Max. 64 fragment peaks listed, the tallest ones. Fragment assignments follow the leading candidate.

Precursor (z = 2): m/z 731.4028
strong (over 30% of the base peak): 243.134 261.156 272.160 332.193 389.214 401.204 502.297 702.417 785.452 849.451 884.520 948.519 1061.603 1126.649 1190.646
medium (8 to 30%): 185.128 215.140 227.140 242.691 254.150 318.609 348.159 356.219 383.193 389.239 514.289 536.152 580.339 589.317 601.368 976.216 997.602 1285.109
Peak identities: {"261.156": "y3", "332.193": "y4", "389.214": "y5", "502.297": "y6", "601.368": "y7", "702.417": "y8", "849.451": "y9", "948.519": "y10", "1061.603": "y11", "1190.646": "y12", "272.160": "b3", "401.204": "b4", "514.289": "b5", "785.452": "y9-CH4SO", "884.520": "y10-CH4SO", "997.602": "y11-CH4SO", "1126.649": "y12-CH4SO", "254.150": "b3-H2O", "383.193": "b4-H2O", "185.128": "internal-AL", "215.140": "internal-LE-CO", "243.134": "internal-LE", "348.159": "internal-VM[Oxidation]T", "356.219": "internal-LEL"}
Best hit: SALELVM[Oxidation]TVIGAGGK - 99%
PTMs: oxidation on M7 | Formula: C63H112N16O21S | Monoisotopic mass: 1460.7909 Da | Error: +0.1 ppm | Explained intensity: 85% | Backbone bonds with an ion: 10 of 14 | Measured neutral mass: 1460.791 Da | Order taken from the database: S1-L3, G13-K15

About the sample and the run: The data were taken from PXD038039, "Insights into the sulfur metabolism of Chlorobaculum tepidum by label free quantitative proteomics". Species sampled: Chlorobaculum tepidum TLS. Recorded for this sample: material: extracellular sulfur globules; time: 40 hours post incubation. Peptides were produced with trypsin as the protease. Fragmentation was done with HCD.